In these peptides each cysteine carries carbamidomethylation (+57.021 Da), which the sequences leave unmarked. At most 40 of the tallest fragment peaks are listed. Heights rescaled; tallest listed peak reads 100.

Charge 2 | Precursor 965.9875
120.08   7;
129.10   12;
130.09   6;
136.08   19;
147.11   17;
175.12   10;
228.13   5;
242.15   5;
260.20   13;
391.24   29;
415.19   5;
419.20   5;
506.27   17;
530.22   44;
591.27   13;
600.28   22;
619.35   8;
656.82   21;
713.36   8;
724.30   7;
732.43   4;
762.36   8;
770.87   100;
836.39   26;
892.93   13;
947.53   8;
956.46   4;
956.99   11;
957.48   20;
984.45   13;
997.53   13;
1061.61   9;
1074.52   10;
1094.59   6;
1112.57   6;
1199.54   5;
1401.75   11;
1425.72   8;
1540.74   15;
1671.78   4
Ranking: {"REEDGHLFSQLLDMLK": "99%"}
Theoretical neutral mass: 1929.9618 Da
Source protein: RNA helicase aquarius (AQR, O60306)
Protein positions: 291-306
Ion assignments:
120.08   7 Imm-F;
129.10   12 y1-H2O;
130.09   6 y1-NH3;
136.08   19 ?;
147.11   17 y1;
175.12   10 ?;
228.13   5 ?;
242.15   5 internal-QL;
260.20   13 y2;
391.24   29 y3;
415.19   5 b3;
419.20   5 ?;
506.27   17 y4;
530.22   44 b4;
591.27   13 b10-H2O²⁺;
600.28   22 b10²⁺;
619.35   8 y5;
656.82   21 b11²⁺;
713.36   8 b12²⁺;
724.30   7 b6;
732.43   4 y6;
762.36   8 b13-NH3²⁺;
770.87   100 b13²⁺;
836.39   26 b14²⁺;
892.93   13 b15²⁺;
947.53   8 y8;
956.46   4 a8;
956.99   11 precursor-H2O²⁺;
957.48   20 precursor-NH3²⁺;
984.45   13 b8;
997.53   13 ?;
1061.61   9 ?;
1074.52   10 ?;
1094.59   6 y9;
1112.57   6 ?;
1199.54   5 b10;
1401.75   11 y12;
1425.72   8 b12;
1540.74   15 b13;
1671.78   4 b14

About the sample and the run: Organism(s): Homo sapiens. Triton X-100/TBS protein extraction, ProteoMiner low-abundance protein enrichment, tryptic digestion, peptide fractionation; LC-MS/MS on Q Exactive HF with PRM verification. Recorded for this sample: material: bladder tissue; method: LC-MS/MS, Q Exactive HF. Protein cleavage by trypsin. Precursor fragmentation: HCD.